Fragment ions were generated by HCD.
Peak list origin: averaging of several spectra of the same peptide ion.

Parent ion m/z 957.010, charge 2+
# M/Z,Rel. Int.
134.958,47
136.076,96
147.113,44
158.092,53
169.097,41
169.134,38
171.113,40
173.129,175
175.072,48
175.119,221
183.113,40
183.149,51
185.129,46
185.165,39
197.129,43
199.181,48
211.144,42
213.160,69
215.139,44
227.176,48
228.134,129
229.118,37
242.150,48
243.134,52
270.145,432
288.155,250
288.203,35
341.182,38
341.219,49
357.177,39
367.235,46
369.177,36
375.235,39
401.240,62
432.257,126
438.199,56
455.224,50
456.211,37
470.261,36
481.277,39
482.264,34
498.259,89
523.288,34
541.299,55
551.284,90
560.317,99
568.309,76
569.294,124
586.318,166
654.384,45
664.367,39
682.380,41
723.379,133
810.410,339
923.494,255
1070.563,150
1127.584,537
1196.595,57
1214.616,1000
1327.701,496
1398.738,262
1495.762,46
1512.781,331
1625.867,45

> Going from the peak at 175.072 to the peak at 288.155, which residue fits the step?
Measured gap 113.083 versus residue mass 113.084: a match to leucine or isoleucine (L/I).

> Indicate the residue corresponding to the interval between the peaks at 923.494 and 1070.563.
The residue matching the gap of 147.069 is phenylalanine (F), residue mass 147.068.

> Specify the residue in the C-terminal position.
Arginine [R].

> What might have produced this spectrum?
  SSLLNALSGFLSYQGSLR (confidence 99%)

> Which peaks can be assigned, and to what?
136.08: Imm-Y | 158.09: y(1)-NH3 | 175.07: b(2) | 175.12: y(1) | 185.13: internal AL | 199.18: internal LL-CO | 227.18: internal LL | 228.13: internal LN | 270.15: b(3)-H2O | 288.16: b(3) | 288.20: y(2) | 341.22: internal LLN | 375.24: y(3) | 401.24: b(4) | 432.26: y(4) | 498.26: b(5)-NH3 | 560.32: y(5) | 568.31: b(6)-H2O | 569.29: b(6)-NH3 | 586.32: b(6) | 682.38: b(7)-NH3 | 723.38: y(6) | 810.41: y(7) | 923.49: y(8) | 1070.56: y(9) | 1127.58: y(10) | 1214.62: y(11) | 1327.70: y(12) | 1398.74: y(13) | 1495.76: y(14)-NH3 | 1512.78: y(14)

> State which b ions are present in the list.
b2, b3, b4 and b6.

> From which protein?
Glutathione/L-cysteine transport system ATP-binding/permease protein CydD (cydD, P29018), residues 390 to 407.

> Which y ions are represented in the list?
y1, y2, y3, y4, y5, y6, y7, y8, y9, y10, y11, y12, y13 and y14.

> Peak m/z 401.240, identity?
You are looking at b(4) at m/z 401.240, which corresponds to the first 4 residues (SSLL), charge 1+.